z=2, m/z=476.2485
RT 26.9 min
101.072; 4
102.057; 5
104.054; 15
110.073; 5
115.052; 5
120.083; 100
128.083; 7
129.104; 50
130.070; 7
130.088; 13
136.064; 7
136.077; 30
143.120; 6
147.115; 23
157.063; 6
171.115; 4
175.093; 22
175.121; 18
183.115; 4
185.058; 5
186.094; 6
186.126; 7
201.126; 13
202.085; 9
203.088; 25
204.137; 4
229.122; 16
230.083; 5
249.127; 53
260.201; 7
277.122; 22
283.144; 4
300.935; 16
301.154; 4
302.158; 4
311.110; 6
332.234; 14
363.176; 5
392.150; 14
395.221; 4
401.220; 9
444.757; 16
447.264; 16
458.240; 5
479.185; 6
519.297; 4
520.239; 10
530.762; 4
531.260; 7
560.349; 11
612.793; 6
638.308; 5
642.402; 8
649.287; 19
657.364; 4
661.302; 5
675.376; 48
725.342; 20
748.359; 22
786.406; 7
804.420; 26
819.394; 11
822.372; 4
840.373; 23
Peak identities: 147.115 = y1, 332.234 = y3, 447.264 = y4, 560.349 = y5, 675.376 = y6, 804.420 = y7, 277.122 = b2, 392.150 = b3, 129.104 = y1-H2O, 130.088 = y1-NH3, 657.364 = y6-H2O, 786.406 = y7-H2O, 249.127 = a2, 186.126 = internal GK, 201.126 = internal DI-CO, 229.122 = internal DI, 301.154 = internal DGK, 102.057 = E immonium, 120.083 = F immonium
Putative IDs:
- FEDIDGKK: 0.99
Modifications: none | Chemical formula: C42H66N10O15 | Theoretical neutral mass: 950.4709 Da | Share of listed intensity explained: 51% | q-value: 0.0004 | Neutral mass: 950.482 Da

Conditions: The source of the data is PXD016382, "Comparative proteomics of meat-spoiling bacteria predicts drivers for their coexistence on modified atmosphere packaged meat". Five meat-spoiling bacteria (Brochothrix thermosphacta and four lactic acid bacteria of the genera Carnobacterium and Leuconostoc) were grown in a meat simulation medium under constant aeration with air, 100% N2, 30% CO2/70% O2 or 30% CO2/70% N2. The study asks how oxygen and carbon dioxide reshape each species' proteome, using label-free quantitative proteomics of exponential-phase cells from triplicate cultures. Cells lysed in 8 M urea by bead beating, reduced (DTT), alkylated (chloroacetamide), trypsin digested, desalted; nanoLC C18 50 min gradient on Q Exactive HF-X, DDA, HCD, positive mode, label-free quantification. The sample: material: bacterial cells; medium: meat simulation medium; time: exponential growth phase. Digestion: trypsin. Instrument = Q Exactive HF-X; fragmentation = HCD.